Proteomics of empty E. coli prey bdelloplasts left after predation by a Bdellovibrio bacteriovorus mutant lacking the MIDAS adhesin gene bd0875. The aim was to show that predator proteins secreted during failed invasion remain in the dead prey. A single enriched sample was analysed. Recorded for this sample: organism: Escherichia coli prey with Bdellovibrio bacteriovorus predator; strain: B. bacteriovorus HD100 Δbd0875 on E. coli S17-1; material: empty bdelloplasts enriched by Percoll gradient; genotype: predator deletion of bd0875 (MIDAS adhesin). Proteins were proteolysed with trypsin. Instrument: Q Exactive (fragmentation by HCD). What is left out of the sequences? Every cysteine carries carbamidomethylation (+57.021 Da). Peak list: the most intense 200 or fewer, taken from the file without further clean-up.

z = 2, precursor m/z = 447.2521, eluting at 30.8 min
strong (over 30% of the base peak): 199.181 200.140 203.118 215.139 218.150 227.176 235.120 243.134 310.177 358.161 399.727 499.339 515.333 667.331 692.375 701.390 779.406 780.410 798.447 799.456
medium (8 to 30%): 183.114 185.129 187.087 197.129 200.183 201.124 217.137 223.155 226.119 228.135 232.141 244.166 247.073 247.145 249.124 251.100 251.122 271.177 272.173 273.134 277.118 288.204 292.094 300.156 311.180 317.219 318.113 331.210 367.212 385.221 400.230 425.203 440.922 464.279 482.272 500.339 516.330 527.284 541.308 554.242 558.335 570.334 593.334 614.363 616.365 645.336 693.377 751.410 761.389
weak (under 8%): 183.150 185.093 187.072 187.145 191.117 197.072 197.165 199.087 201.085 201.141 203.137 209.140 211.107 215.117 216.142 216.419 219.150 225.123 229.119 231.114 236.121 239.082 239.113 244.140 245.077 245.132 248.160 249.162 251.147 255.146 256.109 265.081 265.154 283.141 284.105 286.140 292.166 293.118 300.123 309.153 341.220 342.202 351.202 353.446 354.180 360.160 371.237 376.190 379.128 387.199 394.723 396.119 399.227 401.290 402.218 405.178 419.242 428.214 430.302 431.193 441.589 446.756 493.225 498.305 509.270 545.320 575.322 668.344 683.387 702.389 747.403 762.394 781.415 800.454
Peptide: LLLEDYK (confidence 75%); or something unlisted (confidence 25%)
Identified fragments:
y2 310.177
y3 425.203
y4 554.242
y5 667.331
b2 227.176
b6 747.403
y2-H2O 292.166
a2 199.181
a2 iso1 200.183
y2 iso1 311.180